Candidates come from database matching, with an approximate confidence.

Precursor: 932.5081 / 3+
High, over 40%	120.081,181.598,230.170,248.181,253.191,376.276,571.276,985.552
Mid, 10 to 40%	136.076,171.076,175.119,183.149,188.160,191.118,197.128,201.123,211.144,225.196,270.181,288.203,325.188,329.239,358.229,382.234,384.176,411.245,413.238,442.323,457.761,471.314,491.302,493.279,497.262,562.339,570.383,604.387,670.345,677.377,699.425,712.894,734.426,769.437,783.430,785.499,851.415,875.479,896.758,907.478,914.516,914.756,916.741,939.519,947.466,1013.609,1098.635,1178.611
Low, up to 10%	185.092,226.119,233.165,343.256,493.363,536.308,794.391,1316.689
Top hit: (tmt)-QLVESGAAIFASTISDIETAADK(tmt)
Conf.: near certain, 99%
Error: +0.7 ppm
Intensity explained: 34%
Cleavages seen: 12 of 22
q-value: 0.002
Protein match: Protein phosphatase 1, regulatory subunit 13B (Ppp1r13b, A0ABK0LM46)
Protein positions: 1067-1089
Protein's organism: Rattus norvegicus
Neutral mass: 2794.502 Da
Residues whose order the peaks leave open: S5-A7, F10-I14, S15-E18, T19-A20
Peaks accounted for: y1 (376.276) | y2 (491.302) | y3 (562.339) | y5 (734.426) | y9 (1178.611) | b1 (358.229) | b2 (471.314) | b3 (570.383) | b4 (699.425) | b7 (914.516) | b8 (985.552) | b9 (1098.635) | b5-NH3 (769.437) | F immonium (120.081) | whole tag (230.170)

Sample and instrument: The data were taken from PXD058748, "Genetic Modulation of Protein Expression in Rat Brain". The origin of the sample is Rattus norvegicus. Recorded for this sample: material: whole brain. Enzyme used for proteolysis: trypsin. Run on Orbitrap Fusion, fragmented with HCD.